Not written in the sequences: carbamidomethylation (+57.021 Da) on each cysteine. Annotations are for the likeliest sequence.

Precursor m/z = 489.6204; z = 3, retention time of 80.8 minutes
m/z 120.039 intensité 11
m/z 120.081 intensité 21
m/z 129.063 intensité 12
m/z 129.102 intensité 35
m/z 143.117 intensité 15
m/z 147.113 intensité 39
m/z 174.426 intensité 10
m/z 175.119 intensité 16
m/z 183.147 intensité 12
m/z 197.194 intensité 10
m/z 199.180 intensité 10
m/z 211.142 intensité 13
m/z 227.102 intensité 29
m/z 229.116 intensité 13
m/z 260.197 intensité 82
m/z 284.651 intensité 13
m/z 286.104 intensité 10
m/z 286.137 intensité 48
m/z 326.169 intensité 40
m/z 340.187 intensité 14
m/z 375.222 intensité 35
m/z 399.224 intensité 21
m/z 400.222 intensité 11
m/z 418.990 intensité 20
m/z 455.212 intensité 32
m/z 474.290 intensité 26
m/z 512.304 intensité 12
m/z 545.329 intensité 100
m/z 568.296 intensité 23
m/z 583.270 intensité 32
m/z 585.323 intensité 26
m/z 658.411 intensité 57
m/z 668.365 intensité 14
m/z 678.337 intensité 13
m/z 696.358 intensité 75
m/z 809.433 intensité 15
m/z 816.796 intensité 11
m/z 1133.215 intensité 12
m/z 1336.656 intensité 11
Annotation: y1 (147.113) | y2 (260.197) | y3 (375.222) | y4 (474.290) | y5 (545.329) | y6 (658.411) | b2 (211.142) | b3 (340.187) | b5 (568.296) | b6 (696.358) | b7 (809.433) | y1-18 (129.102) | b6-18 (678.337) | a2 (183.147) | int PE (227.102) | int EV (229.116) | int AVD (286.137) | int PEV (326.169) | int LAVD (399.224) | int PEVE (455.212) | int PEVEQ (583.270)
Call: IPEVEQLLAVDLK
Match confidence: almost certain
Mods: none | Share of listed intensity explained: 75% | Residues whose order the peaks leave open: I1-P2, V4-E5

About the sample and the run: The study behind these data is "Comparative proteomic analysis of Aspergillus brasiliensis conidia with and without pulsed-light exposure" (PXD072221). Organism: Aspergillus brasiliensis CBS 101740. Conditions of this sample: strain: CBS 101740; material: conidia; treatment: untreated control; dose: 0 J/cm2. Proteolysis was carried out with trypsin. Data were collected on Q Exactive HF.